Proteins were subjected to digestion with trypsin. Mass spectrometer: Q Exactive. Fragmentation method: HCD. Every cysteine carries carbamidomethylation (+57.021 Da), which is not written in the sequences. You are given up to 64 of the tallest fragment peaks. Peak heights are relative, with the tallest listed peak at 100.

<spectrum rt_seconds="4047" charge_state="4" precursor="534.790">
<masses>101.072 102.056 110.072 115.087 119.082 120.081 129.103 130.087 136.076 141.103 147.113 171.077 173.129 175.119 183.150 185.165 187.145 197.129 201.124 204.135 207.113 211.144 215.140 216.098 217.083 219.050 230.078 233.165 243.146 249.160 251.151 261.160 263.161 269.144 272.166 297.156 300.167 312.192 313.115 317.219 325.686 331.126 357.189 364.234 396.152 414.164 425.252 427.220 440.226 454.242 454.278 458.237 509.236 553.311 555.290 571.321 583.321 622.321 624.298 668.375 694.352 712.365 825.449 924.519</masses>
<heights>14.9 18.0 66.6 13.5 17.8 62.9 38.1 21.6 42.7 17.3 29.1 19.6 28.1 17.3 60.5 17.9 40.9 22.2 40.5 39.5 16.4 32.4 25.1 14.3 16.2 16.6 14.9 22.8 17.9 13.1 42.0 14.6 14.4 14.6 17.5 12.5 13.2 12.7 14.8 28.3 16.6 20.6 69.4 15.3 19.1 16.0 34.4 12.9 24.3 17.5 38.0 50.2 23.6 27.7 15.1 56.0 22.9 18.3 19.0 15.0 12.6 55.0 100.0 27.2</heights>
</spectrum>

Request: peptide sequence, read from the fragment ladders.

The 4+ precursor at m/z 534.790 corresponds to a neutral mass of 2135.131 Da.

y ions read from the C-terminal end; the starting point is water plus a proton (19.018):
y1 147.113: +128.095 = K
y2 204.135: +57.022 = G
y3 317.219: +113.084 = L/I
y4 454.278: +137.059 = H
y5 583.321: +129.043 = E
y6 712.365: +129.044 = E
y7 825.449: +113.084 = L/I
y8 924.519: +99.070 = V
Difference between MH+ and the last y ion: 1211.62 = an unread stretch

b ladder from the N-terminus, baseline proton = 1.007:
b? 357.189: +356.182 = an unread stretch
b? 458.237: +101.048 = T
b? 571.321: +113.084 = L/I
b? 668.375: +97.054 = P

Given the precursor mass, the b ion at 668.375 and the y ion at 924.519 break bonds that are 544.25 apart: an unread stretch

Sequence with mass gaps: [356.182]TLP[544.25]VLEEHLGK. Read L as L or I.

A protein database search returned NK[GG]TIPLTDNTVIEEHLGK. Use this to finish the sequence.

The gap of 356.182 is NK[GG], calculated 356.181.
The gap of 544.25 is LTDNT, calculated 544.249.
Its calculated mass is 2135.122 Da, and the precursor gives 2135.131.

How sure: 99%
Fragment annotation: y7+ = 825.449, b2+ = 357.189, imm(H) = 110.072, internal IP-CO = 183.150, b4+ = 571.321, y6+ = 712.365, b3+ = 458.237, internal HL = 251.151, internal TI-CO = 187.145, internal TV = 201.124, y2+ = 204.135, y1-H2O+ = 129.103, y4+ = 454.278, internal IP = 211.144, y1+ = 147.113, y3+ = 317.219, internal TV-CO = 173.129, b4-H2O+ = 553.311, y8+ = 924.519, internal TI = 215.140, b3-H2O+ = 440.226, internal IEEH = 509.236, y5+ = 583.321, internal TI-H2O = 197.129, y1-NH3+ = 130.087, internal TDN = 331.126, internal EEH = 396.152, imm(E) = 102.056, b5-H2O++ = 325.686, internal TD = 217.083, b5+ = 668.375, internal DN = 230.078, internal TDN-H2O = 313.115, internal NT = 216.098, internal PLTD = 427.220, internal TIP = 312.192, y6-H2O+ = 694.352